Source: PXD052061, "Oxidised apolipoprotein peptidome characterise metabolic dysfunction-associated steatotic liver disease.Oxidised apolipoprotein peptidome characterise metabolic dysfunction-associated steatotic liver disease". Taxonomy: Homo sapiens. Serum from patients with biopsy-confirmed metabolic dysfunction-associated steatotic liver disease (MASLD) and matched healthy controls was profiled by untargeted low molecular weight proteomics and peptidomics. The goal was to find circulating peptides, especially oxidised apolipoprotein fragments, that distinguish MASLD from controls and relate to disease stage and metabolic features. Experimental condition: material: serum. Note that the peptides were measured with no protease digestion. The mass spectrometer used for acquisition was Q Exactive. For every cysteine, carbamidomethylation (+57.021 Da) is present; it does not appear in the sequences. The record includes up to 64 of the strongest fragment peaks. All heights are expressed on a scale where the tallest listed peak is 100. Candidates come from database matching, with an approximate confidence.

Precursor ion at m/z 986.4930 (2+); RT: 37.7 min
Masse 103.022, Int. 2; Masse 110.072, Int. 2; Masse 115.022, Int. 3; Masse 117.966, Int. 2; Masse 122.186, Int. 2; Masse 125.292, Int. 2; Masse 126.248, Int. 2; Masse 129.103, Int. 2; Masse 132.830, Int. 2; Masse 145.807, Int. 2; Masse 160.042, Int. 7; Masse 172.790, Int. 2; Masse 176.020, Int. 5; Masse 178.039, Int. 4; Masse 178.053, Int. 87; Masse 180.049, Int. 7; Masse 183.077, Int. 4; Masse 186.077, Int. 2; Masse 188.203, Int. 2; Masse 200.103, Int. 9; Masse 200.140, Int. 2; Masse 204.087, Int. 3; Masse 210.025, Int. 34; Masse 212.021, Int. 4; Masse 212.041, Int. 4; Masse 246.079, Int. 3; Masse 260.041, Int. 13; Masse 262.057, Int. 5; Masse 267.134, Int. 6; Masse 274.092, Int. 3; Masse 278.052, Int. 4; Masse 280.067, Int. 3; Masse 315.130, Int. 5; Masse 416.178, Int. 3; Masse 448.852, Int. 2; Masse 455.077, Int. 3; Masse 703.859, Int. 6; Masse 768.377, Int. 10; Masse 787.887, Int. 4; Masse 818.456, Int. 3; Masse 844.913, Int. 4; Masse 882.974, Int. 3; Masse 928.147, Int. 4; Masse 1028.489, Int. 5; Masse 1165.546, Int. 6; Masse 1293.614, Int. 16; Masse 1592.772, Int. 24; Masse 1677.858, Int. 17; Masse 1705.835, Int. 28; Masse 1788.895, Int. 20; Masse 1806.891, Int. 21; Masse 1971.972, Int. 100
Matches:
* AQDTQEKLNHQLEGLTF	confident
Mods: none | Elemental formula: C85H134N24O30 | Mass error: +0.9 ppm | Matched intensity: 56% | Bonds covered: 11 of 16 | Neutral mass: 1970.971 Da | Residues whose order the peaks leave open: A1-Q2, Q5-N9
Peak annotations: immonium H 110.072, b2-NH3 183.077, b2 200.103, y2 267.134, b3 315.130, b4 416.178, b12²⁺ 703.859, b13²⁺ 768.377, b14-H2O²⁺ 787.887, b15-NH3²⁺ 844.913, b9 1028.489, b10 1165.546, b11 1293.614, b14 1592.772, a15 1677.858, b15 1705.835, b16-H2O 1788.895, b16 1806.891, precursor 1971.972